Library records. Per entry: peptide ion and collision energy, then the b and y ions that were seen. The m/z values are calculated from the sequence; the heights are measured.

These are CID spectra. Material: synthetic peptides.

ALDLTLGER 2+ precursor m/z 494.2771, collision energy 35
'175.119': 4 "y1"; '185.128': 21 "b2"; '300.155': 23 "b3"; '304.162': 8 "y2"; '361.183': 68 "y3";
'402.217': 6 "y7++"; '413.239': 23 "b4"; '474.267': 39 "y4"; '514.287': 19 "b5"; '575.315': 50 "y5";
'627.371': 33 "b6"; '684.393': 5 "b7"; '688.399': 21 "y6"; '803.426': 100 "y7"; '813.435': 7 "b8";
'916.510': 1 "y8"

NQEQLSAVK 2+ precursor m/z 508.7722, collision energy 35
'147.113': 4 "y1"; '243.109': 28 "b2"; '246.181': 5 "y2"; '259.171': 2 "y5++"; '317.218': 9 "y3";
'323.200': 1 "y6++"; '372.151': 14 "b3"; '387.721': 1 "y7++"; '404.250': 25 "y4"; '451.751': 12 "y8++";
'500.210': 71 "b4"; '517.334': 12 "y5"; '613.294': 10 "b5"; '645.393': 24 "y6"; '700.326': 4 "b6";
'771.363': 3 "b7"; '774.436': 100 "y7"; '870.432': 15 "b8"; '902.494': 1 "y8"

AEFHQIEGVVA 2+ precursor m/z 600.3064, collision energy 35
'189.123': 8 "y2"; '201.087': 1 "b2"; '288.192': 1 "y3"; '345.213': 1 "y4"; '348.155': 1 "b3";
'426.732': 1 "y8++"; '428.203': 1 "b7++"; '456.714': 1 "b8++"; '474.256': 2 "y5"; '485.214': 1 "b4";
'500.267': 1 "y9++"; '506.248': 62 "b9++"; '555.783': 100 "b10++"; '564.788': 1 "y10++"; '587.340': 1 "y6";
'613.273': 1 "b5"; '715.398': 1 "y7"; '726.357': 4 "b6"; '852.457': 1 "y8"; '855.400': 7 "b7";
'912.421': 2 "b8"; '999.526': 1 "y9"; '1011.489': 53 "b9"; '1110.558': 1 "b10"

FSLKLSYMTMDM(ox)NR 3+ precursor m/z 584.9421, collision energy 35
'175.119': 4 "y1"; '218.602': 1 "y3++"; '235.108': 6 "b2"; '276.116': 6 "y4++"; '289.162': 7 "y2";
'295.189': 4 "b5++"; '341.636': 24 "y5++"; '348.192': 3 "b3"; '392.160': 49 "y6++"; '420.237': 6 "b7++";
'436.197': 21 "y3"; '457.680': 25 "y7++"; '476.287': 19 "b4"; '485.757': 31 "b8++"; '536.281': 65 "b9++";
'539.212': 18 "y8++"; '551.224': 100 "y4"; '582.728': 1 "y9++"; '589.371': 4 "b5"; '601.801': 17 "b10++";
'639.270': 8 "y10++"; '659.315': 18 "b11++"; '676.403': 10 "b6"; '682.265': 50 "y5"; '703.317': 4 "y11++";
'732.832': 8 "b12++"; '759.859': 21 "y12++"; '783.312': 70 "y6"; '789.854': 9 "b13++"; '803.375': 11 "y13++";
'839.466': 47 "b7"; '914.353': 4 "y7"; '970.507': 35 "b8"; '1071.554': 18 "b9"; '1202.595': 1 "b10"

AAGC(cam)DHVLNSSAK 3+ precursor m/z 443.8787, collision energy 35
'143.081': 4 "b2"; '147.113': 1 "y1"; '200.103': 1 "b3"; '218.150': 1 "y2"; '253.632': 1 "y5++";
'305.182': 1 "y3"; '306.613': 1 "b6++"; '310.174': 1 "y6++"; '356.148': 1 "b7++"; '359.708': 1 "y7++";
'360.134': 1 "b4"; '392.214': 1 "y4"; '412.690': 1 "b8++"; '428.238': 1 "y8++"; '475.161': 1 "b5";
'485.751': 1 "y9++"; '506.257': 1 "y5"; '513.227': 1 "b10++"; '556.743': 1 "b11++"; '565.767': 1 "y10++";
'592.262': 1 "b12++"; '594.277': 100 "y11++"; '612.219': 1 "b6"; '619.341': 1 "y6"; '629.796': 9 "y12++";
'711.288': 1 "b7"; '718.409': 1 "y7"; '824.372': 1 "b8"; '855.468': 1 "y8"; '970.495': 1 "y9";
'1025.447': 1 "b10"

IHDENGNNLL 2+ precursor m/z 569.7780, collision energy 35
'245.186': 3 "y2"; '251.150': 1 "b2"; '305.135': 1 "b5++"; '333.646': 1 "b6++"; '359.229': 1 "y3";
'366.177': 1 "b3"; '390.667': 1 "b7++"; '447.689': 21 "b8++"; '473.272': 3 "y4"; '495.220': 7 "b4";
'504.231': 100 "b9++"; '513.236': 5 "y9++"; '530.293': 2 "y5"; '609.263': 2 "b5"; '644.336': 1 "y6";
'666.284': 1 "b6"; '773.379': 1 "y7"; '780.327': 3 "b7"; '888.406': 1 "y8"; '894.370': 12 "b8";
'1007.454': 4 "b9"; '1025.465': 1 "y9"

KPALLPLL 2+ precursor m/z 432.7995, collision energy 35
'132.102': 15 "y1"; '226.155': 2 "b2"; '245.186': 5 "y2"; '262.184': 1 "b5++"; '297.192': 1 "b3";
'310.710': 1 "b6++"; '342.239': 66 "y3"; '367.252': 18 "b7++"; '410.276': 48 "b4"; '455.323': 45 "y4";
'523.360': 87 "b5"; '568.407': 1 "y5"; '620.413': 10 "b6"; '639.444': 1 "y6"; '733.497': 100 "b7";
'736.497': 1 "y7"

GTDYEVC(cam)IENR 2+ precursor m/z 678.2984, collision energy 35
'274.103': 3 "b3"; '289.162': 17 "y2"; '346.163': 1 "y5++"; '395.697': 1 "y6++"; '418.204': 38 "y3";
'437.167': 6 "b4"; '460.219': 1 "y7++"; '531.289': 25 "y4"; '541.750': 7 "y8++"; '566.209': 23 "b5";
'599.264': 4 "y9++"; '649.788': 1 "y10++"; '665.278': 35 "b6"; '691.319': 100 "y5"; '790.388': 76 "y6";
'825.308': 13 "b7"; '919.430': 39 "y7"; '938.392': 24 "b8"; '1067.435': 14 "b9"; '1082.494': 10 "y8";
'1181.478': 4 "b10"; '1197.521': 5 "y9"

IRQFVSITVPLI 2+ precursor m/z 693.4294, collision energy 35
'245.186': 1 "y2"; '270.192': 1 "b2"; '342.239': 45 "y3"; '398.251': 1 "b3"; '441.307': 4 "y4";
'473.279': 1 "b8++"; '522.814': 3 "b9++"; '542.355': 2 "y5"; '545.319': 1 "b4"; '571.340': 5 "b10++";
'627.882': 6 "b11++"; '644.388': 6 "b5"; '655.439': 1 "y6"; '731.420': 1 "b6"; '742.471': 3 "y7";
'841.539': 1 "y8"; '844.504': 8 "b7"; '945.552': 5 "b8"; '988.608': 1 "y9"; '1044.620': 100 "b9";
'1116.666': 1 "y10"; '1141.673': 1 "b10"; '1254.757': 1 "b11"; '1272.767': 1 "y11"

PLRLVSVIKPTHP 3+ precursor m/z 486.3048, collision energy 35
'184.126': 1 "b3++"; '211.144': 1 "b2"; '226.119': 1 "y4++"; '240.668': 1 "b4++"; '253.130': 1 "y2";
'290.166': 5 "y5++"; '290.202': 5 "b5++"; '333.719': 3 "b6++"; '346.708': 3 "y6++"; '354.177': 2 "y3";
'367.245': 2 "b3"; '383.253': 10 "b7++"; '396.242': 2 "y7++"; '439.758': 4 "y8++"; '439.795': 4 "b8++";
'451.230': 18 "y4"; '480.329': 5 "b4"; '503.842': 1 "b9++"; '545.835': 1 "y10++"; '552.369': 1 "b10++";
'579.325': 13 "y5"; '579.398': 13 "b5"; '602.892': 2 "b11++"; '623.885': 2 "y11++"; '666.430': 7 "b6";
'671.422': 100 "b12++"; '680.427': 31 "y12++"; '692.409': 5 "y6"; '765.498': 16 "b7"; '791.477': 1 "y7";
'878.509': 18 "y8"; '878.582': 18 "b8"; '977.578': 1 "y9"; '1006.677': 2 "b9"; '1204.778': 1 "b11";
'1246.763': 1 "y11"